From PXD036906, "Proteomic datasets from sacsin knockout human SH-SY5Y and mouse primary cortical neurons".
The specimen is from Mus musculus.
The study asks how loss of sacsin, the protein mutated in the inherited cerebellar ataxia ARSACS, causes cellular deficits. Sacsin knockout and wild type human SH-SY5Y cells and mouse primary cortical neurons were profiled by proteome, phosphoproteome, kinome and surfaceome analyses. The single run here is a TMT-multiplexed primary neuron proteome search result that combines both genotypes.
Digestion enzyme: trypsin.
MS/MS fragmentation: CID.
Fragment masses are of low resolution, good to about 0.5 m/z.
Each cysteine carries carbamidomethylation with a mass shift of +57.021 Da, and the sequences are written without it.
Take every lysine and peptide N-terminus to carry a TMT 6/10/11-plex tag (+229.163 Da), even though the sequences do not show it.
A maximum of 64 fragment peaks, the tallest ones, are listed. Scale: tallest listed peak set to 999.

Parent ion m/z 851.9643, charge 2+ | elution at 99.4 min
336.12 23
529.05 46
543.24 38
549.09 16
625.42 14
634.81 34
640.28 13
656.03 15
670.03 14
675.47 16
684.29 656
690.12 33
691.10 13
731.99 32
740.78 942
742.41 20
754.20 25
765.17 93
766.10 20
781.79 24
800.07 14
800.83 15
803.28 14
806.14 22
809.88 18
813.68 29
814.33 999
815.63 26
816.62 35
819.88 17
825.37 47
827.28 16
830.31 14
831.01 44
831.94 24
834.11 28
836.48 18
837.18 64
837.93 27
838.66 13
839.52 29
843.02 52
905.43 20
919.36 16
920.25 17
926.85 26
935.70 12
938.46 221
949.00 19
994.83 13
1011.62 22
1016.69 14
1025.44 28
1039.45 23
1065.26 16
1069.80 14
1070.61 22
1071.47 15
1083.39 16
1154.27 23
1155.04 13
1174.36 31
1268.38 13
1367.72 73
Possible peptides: {"VEAPQALSENVLFG": 0.90}
PTMs: only the fixed ones
Cleavages seen: 7 of 13
Protein: Adenosine kinase (Adk, P55264)
Protein positions: 14-27
Labelled peaks:
336.12 23 y3
529.05 46 b3
543.24 38 ?
549.09 16 ?
625.42 14 ?
634.81 34 ?
640.28 13 ?
656.03 15 ?
670.03 14 ?
675.47 16 ?
684.29 656 ?
690.12 33 ?
691.10 13 ?
731.99 32 ?
740.78 942 ?
742.41 20 ?
754.20 25 b5
765.17 93 y7
766.10 20 y7 M+1
781.79 24 ?
800.07 14 ?
800.83 15 ?
803.28 14 ?
806.14 22 ?
809.88 18 ?
813.68 29 ?
814.33 999 ?
815.63 26 ?
816.62 35 ?
819.88 17 ?
825.37 47 b6
827.28 16 ?
830.31 14 ?
831.01 44 ?
831.94 24 ?
834.11 28 ?
836.48 18 ?
837.18 64 ?
837.93 27 ?
838.66 13 ?
839.52 29 ?
843.02 52 prec-18^2+
905.43 20 ?
919.36 16 ?
920.25 17 ?
926.85 26 ?
935.70 12 ?
938.46 221 b7
949.00 19 ?
994.83 13 ?
1011.62 22 ?
1016.69 14 ?
1025.44 28 b8
1039.45 23 ?
1065.26 16 ?
1069.80 14 ?
1070.61 22 ?
1071.47 15 ?
1083.39 16 ?
1154.27 23 b9
1155.04 13 ?
1174.36 31 y11
1268.38 13 ?
1367.72 73 b11